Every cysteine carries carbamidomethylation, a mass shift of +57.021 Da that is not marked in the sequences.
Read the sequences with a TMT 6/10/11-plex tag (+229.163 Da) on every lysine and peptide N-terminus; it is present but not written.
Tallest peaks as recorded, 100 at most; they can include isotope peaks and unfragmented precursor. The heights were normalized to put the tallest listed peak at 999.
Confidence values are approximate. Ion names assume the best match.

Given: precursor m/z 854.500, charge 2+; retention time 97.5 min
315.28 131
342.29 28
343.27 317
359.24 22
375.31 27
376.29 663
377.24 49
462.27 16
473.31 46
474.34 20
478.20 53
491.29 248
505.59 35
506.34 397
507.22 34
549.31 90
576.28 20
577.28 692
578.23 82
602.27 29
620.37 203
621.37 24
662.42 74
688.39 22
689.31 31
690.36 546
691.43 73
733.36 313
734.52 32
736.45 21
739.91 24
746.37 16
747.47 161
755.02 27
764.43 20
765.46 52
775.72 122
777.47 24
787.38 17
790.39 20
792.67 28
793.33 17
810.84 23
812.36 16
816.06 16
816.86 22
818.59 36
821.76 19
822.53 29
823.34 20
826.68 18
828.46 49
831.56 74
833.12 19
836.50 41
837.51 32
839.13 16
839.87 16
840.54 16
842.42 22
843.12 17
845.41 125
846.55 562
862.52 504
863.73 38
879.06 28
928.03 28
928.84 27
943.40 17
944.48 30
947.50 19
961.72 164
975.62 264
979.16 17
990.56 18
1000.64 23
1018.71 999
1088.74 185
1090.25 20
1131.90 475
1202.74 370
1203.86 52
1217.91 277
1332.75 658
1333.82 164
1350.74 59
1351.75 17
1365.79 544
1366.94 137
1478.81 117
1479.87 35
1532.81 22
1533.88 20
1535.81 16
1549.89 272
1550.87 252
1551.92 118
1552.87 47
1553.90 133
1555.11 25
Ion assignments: 315.28 a1, 343.27 b1, 359.24 y1-NH3, 376.29 y1, 377.24 y1 M+1, 473.31 y2-H2O, 491.29 y2, 506.34 b2, 507.22 b2 M+1, 549.31 a3, 577.28 b3, 578.23 b3 M+1, 620.37 y3, 621.37 y3 M+1, 662.42 a4, 690.36 b4, 691.43 b4 M+1, 733.36 y4, 734.52 y4 M+1, 747.47 b5, 828.46 y5-H2O, 845.41 p-H2O++, 846.55 y5, 862.52 b6, 944.48 y6-NH3, 961.72 y6, 975.62 b7, 1000.64 y7-H2O, 1018.71 y7, 1088.74 b8, 1131.90 y8, 1202.74 y9, 1203.86 y9 M+1, 1217.91 b9, 1332.75 b10, 1333.82 b10 M+1, 1365.79 y10, 1366.94 y10 M+1
Interpretation: IYAIGDILEDK (99%)
Modifications: only the fixed ones; Elemental formula: C73[13C]8H132N14[15N]2O23; Monoisotopic mass: 1706.9860 Da; Intensity explained: 80%; Taxon: Homo sapiens; Termini: one end was not made by the enzyme; Order not fixed by the main ion series: none

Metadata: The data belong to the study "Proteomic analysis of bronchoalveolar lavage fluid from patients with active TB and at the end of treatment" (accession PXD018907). Origin (species): Homo sapiens. The digesting enzyme was trypsin. Data were collected with CID fragmentation on Orbitrap Fusion Lumos. Expect fragment mass errors of up to 0.5 m/z.